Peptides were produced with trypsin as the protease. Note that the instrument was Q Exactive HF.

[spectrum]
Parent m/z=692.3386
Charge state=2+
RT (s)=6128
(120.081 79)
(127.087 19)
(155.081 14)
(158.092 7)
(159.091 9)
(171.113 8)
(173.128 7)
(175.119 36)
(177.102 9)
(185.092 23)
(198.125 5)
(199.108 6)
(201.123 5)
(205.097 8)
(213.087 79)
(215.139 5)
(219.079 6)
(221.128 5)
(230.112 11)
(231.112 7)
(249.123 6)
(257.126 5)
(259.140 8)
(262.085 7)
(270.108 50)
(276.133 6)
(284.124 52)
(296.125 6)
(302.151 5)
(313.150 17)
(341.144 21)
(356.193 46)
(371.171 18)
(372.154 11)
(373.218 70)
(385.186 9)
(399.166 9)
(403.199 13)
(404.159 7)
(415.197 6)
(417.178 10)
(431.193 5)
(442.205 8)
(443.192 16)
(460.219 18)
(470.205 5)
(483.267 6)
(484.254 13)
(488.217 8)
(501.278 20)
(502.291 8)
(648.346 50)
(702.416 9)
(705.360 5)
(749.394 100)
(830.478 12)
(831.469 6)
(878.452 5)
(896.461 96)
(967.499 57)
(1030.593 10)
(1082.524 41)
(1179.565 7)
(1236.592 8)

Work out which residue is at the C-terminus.
Arginine, i.e. R.

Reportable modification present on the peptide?
Negative.

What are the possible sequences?
FGPDAFTFQPTR (0.99)

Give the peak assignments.
immonium F 120.081 | int GP-CO 127.087 | int GP 155.081 | y1-NH3 158.092 | int PT-CO 171.113 | y1 175.119 | a2 177.102 | int PD-CO 185.092 | int PT 199.108 | b2 205.097 | int PD 213.087 | int FT-CO 221.128 | int FT-H2O 231.112 | int FT 249.123 | y2-NH3 259.140 | int GPD 270.108 | int FQ 276.133 | int PDA 284.124 | b3 302.151 | int GPDA 341.144 | y3-NH3 356.193 | y3 373.218 | b4-H2O 399.166 | b4 417.178 | int PDAF 431.193 | a5 460.219 | b5-H2O 470.205 | y4-H2O 483.267 | y8^2 484.254 | b5 488.217 | y4 501.278 | y5 648.346 | y6 749.394 | y7-H2O 878.452 | y7 896.461 | y8 967.499 | y9 1082.524 | y11 1236.592

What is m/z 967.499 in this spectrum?
For m/z 967.499, the assignment is y8: the last 8 residues (AFTFQPTR), charge 1+.

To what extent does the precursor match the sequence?
The theoretical value, m/z 692.3382, yields a relative error of +0.5 ppm.